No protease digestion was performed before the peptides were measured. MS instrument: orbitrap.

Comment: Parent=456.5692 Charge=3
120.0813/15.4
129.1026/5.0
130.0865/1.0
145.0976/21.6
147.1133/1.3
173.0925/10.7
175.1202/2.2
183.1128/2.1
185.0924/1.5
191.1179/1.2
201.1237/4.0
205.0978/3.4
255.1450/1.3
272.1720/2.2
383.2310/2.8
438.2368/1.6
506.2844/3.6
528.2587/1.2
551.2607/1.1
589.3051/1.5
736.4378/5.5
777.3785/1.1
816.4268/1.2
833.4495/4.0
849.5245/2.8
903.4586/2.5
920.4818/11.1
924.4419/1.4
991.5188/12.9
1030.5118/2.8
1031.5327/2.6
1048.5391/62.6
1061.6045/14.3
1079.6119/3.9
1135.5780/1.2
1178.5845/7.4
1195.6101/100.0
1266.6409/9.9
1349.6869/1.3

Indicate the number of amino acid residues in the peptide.
The peptide is 14 residues long.

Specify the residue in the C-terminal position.
Arginine, i.e. R.

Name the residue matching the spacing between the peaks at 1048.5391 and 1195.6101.
The gap comes to 147.0710. The residue that fits is phenylalanine (F), residue mass 147.0684.

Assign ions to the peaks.
y1	175.1202
y2	272.1720
y4	506.2844
y8	833.4495
y9	920.4818
y10	991.5188
y11	1048.5391
y12	1195.6101
y13	1266.6409
b2	173.0925
y2-NH3	255.1450
y8-NH3	816.4268
y9-NH3	903.4586
y12-NH3	1178.5845
y12-H2O++	589.3051
a2	145.0976
internal-FG	205.0978
immonium F	120.0813

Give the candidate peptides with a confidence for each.
TAFGASGGGRPHPR [0.99]

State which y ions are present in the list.
y1, y2, y4, y8, y9, y10, y11, y12 and y13.

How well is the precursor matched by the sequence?
The theoretical value, m/z 456.5691, yields a relative error of +0.2 ppm.

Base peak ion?
mz=1195.6101; ion=y12; description=the last 12 residues (FGASGGGRPHPR), charge 1+

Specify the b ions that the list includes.
b2.